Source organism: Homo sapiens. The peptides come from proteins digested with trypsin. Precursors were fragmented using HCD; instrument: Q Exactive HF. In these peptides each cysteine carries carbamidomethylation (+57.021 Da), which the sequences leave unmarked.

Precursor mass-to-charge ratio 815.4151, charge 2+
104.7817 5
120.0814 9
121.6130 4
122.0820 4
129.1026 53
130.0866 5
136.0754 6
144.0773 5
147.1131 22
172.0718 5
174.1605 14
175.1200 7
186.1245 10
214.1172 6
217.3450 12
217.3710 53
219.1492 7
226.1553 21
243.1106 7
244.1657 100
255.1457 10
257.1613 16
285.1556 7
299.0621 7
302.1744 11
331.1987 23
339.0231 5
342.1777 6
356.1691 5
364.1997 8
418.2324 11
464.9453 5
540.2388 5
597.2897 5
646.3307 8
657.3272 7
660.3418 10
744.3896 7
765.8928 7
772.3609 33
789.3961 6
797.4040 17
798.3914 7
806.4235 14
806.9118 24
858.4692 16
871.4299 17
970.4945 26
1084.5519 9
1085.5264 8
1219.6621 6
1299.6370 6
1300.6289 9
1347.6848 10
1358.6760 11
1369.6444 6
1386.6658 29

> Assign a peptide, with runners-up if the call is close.
(-17.03)-QLRFEDVVNQSSPK - confident, 99%

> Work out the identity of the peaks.
m/z 147.1131: y1
m/z 244.1657: y2
m/z 331.1987: y3
m/z 418.2324: y4
m/z 660.3418: y6
m/z 858.4692: y8
m/z 657.3272: b5
m/z 772.3609: b6
m/z 871.4299: b7
m/z 970.4945: b8
m/z 1084.5519: b9
m/z 1299.6370: b11
m/z 1386.6658: b12
m/z 129.1026: y1-H2O
m/z 130.0866: y1-NH3
m/z 226.1553: y2-H2O
m/z 1085.5264: y10-NH3
m/z 364.1997: b3-NH3
m/z 1369.6444: b12-NH3
m/z 1358.6760: a12
m/z 806.4235: precursor-H2O++
m/z 806.9118: precursor-NH3++
m/z 186.1245: internal VN-CO
m/z 214.1172: internal VN
m/z 243.1106: internal NQ
m/z 342.1777: internal VNQ
m/z 120.0814: immonium F